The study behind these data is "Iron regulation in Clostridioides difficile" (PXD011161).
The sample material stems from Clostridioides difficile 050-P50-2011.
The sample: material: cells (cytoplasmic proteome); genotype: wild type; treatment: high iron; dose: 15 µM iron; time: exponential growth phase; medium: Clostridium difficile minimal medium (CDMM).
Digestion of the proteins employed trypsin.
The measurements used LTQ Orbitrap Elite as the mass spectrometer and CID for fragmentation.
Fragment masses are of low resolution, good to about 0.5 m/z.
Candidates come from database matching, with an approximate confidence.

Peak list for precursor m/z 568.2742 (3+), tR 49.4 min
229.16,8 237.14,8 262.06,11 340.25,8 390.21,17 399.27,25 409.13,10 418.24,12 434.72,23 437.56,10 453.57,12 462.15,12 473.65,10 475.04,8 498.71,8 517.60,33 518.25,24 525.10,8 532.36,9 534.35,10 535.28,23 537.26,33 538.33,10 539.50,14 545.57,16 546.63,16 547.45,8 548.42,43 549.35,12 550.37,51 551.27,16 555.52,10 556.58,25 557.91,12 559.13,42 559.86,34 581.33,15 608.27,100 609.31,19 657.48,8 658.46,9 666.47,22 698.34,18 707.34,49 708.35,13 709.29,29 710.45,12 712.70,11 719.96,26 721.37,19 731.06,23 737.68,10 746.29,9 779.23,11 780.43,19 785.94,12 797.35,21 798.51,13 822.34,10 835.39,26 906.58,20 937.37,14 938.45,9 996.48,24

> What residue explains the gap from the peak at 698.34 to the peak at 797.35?
The residue matching the gap of 99.01 is valine (V), residue mass 99.07.

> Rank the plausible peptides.
TYGNVYVAQVAM[Oxidation]GADK
How sure: 0.99
Alternative assignments: nothing close

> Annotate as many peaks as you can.
262.06 y2 | 390.21 y4 | 537.26 y5 | 608.27 y6 | 707.34 y7 | 835.39 y8 | 719.96 y14²⁺ | 535.28 b5 | 698.34 b6 | 797.35 b7 | 434.72 b8²⁺ | 996.48 b9 | 498.71 b9²⁺ | 548.42 b10²⁺ | 657.48 b12²⁺ | 721.37 b14²⁺ | 518.25 b5-NH3 | 237.14 a2 | 418.24 y8²⁺ or b4-H2O | 538.33 y5 iso1 | 609.31 y6 iso1 | 708.35 y7 iso1 | 798.51 b7 iso1

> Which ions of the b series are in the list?
b5, b6, b7, b8, b9, b10, b12 and b14.